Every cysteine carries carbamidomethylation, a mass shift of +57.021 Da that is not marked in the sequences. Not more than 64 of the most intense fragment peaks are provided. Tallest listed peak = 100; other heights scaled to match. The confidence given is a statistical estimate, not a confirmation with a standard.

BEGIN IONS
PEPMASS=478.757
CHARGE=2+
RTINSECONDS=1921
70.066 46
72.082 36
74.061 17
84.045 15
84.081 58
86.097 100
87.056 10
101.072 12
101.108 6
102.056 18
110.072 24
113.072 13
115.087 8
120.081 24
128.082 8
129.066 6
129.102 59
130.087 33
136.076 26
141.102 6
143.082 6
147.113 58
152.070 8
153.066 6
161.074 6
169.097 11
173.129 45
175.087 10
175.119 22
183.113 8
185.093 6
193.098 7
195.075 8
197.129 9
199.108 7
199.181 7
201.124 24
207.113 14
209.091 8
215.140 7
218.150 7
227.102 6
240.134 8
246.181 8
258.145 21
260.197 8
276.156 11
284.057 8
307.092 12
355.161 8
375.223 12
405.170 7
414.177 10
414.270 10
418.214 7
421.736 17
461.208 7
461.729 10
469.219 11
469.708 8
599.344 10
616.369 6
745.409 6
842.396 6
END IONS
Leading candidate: NPEQIVEK
Confidence: high
Bond coverage: 6 of 7
From protein: Glutathione S-transferase kappa 1 (gstk-1, Q09652)
Taxon: Caenorhabditis elegans
What each peak is: 70.07 = imm P; 72.08 = imm V; 84.05 = imm E-H2O; 84.08 = imm K-NH3; 86.10 = imm L/I; 87.06 = a1; 101.07 = imm Q; 101.11 = imm K; 102.06 = imm E; 129.10 = y1-H2O; 130.09 = y1-NH3; 147.11 = y1; 195.08 = b2-NH3; 258.15 = y2-H2O; 276.16 = y2; 355.16 = int PEQ; 375.22 = y3; 421.74 = y7++; 599.34 = y5-NH3; 616.37 = y5; 745.41 = y6

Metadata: Organisms in this study: Caenorhabditis elegans and Homo sapiens. Protease for the digest: trypsin. The peptide ions were fragmented by HCD; the mass spectrometer was Q Exactive HF.